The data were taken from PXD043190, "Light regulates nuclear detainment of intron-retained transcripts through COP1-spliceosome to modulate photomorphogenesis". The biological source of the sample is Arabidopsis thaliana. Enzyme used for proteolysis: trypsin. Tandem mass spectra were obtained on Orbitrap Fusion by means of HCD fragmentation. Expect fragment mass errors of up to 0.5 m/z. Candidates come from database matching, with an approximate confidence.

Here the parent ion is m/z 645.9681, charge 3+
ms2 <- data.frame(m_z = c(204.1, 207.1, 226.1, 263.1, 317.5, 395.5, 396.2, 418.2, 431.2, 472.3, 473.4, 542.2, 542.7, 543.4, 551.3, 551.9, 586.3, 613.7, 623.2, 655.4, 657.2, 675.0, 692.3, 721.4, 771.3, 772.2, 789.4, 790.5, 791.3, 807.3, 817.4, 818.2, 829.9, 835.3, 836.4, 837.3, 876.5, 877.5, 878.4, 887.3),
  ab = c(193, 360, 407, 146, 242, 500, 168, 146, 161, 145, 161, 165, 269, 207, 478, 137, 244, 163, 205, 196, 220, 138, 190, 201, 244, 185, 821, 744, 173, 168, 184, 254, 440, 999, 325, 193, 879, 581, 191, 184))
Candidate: AYSHM(ox)DNPQSPDFLLGK
ID confidence: good, 90%
Runners-up: none
Mods: oxidation on M5; Elemental formula: C85H126N22O28S; Explained intensity: 52%; Cleavages seen: 5 of 16; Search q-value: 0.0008
What each peak is: 204.1 [y2]; 692.3 [y6]; 789.4 [y7]; 395.5 [y7^2+]; 876.5 [y8]; 551.3 [y10^2+]; 835.3 [b7]; 418.2 [b7^2+]; 623.2 [b11^2+]; 817.4 [b7-H2O]; 207.1 [a2]; 431.2 [a4]; 807.3 [a7]; 836.4 [b7 iso1]; 877.5 [y8 iso1]